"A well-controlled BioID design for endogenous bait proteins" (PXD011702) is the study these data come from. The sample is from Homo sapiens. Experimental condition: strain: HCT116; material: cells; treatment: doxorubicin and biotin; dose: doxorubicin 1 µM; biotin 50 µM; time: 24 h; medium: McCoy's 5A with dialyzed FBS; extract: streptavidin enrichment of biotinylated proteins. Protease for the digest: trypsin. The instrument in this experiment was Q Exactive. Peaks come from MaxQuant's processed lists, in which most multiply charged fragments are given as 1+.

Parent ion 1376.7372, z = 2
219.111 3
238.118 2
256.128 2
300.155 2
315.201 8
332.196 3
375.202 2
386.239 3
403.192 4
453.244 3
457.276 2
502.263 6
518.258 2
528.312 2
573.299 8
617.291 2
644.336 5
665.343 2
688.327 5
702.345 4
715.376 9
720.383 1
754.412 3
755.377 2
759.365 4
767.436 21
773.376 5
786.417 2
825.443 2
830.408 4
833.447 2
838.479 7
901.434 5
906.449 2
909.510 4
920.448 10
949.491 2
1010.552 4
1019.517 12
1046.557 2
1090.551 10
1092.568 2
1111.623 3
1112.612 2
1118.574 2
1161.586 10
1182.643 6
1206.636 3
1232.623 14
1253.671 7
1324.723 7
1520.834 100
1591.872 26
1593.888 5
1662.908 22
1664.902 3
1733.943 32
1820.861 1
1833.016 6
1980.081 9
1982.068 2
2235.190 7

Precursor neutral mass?
The neutral mass is 2751.460 Da, from (m/z − 1.00728) × 2.

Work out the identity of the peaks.
219.111 -> b2; 238.118 -> int PSA-H2O; 256.128 -> int PSA; 300.155 -> int LAD; 315.201 -> y3; 332.196 -> b3; 386.239 -> y4; 453.244 -> int PAAAAA; 457.276 -> y5; 502.263 -> int PSAFV; 518.258 -> b5; 528.312 -> y6; 573.299 -> int PSAFVA; 702.345 -> b7; 755.377 -> b8-H2O; 767.436 -> y9; 773.376 -> b8; 838.479 -> y10; 909.510 -> y11; 920.448 -> b9; 1010.552 -> y12; 1019.517 -> b10; 1090.551 -> b11; 1161.586 -> b12; 1182.643 -> y14; 1232.623 -> b13; 1253.671 -> y15; 1324.723 -> y16; 1520.834 -> y18; 1591.872 -> y19; 1662.908 -> y20; 1733.943 -> y21; 1833.016 -> y22; 1980.081 -> y23; 2235.190 -> y26

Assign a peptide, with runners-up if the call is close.
AFLADPSAFVAAAPVAAATTAAPAAAAAPAK
Estimated probability: 0.99
Also possible: none close